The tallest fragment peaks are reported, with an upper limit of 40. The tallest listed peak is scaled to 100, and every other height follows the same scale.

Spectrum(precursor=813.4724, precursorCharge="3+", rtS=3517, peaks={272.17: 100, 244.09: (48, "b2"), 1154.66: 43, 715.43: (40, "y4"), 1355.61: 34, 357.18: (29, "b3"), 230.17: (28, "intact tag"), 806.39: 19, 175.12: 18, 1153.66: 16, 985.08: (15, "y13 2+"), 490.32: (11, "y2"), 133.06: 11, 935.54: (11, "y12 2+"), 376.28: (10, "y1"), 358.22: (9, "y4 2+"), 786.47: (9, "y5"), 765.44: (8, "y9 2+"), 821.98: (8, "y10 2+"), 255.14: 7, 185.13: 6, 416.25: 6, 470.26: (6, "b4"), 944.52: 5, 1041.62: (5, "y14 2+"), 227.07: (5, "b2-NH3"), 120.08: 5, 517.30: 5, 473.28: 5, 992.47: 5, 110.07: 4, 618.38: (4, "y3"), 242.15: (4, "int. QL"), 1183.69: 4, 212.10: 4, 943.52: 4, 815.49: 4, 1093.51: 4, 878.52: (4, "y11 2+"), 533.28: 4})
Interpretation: DQLIVNLLK[TMT6plex]EEQAPQNK[TMT6plex] 99%
Modified residues: a TMT 6/10/11-plex tag on K9 and a TMT 6/10/11-plex tag on K17
Chemical formula: C102[13C]8H186N26[15N]2O33
Calculated mass: 2437.3946 Da
Matched intensity: 45%
Bond coverage: 12 of 16
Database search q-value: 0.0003
Protein: L-lactate dehydrogenase A chain (Ldha, P06151)
Residues: 6-22

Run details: Origin (species): Mus musculus. Experimental condition: strain: C57BL/6N; sex: male and female mixed in TMT set. enzyme=trypsin. These are HCD spectra acquired on Orbitrap Exploris 240.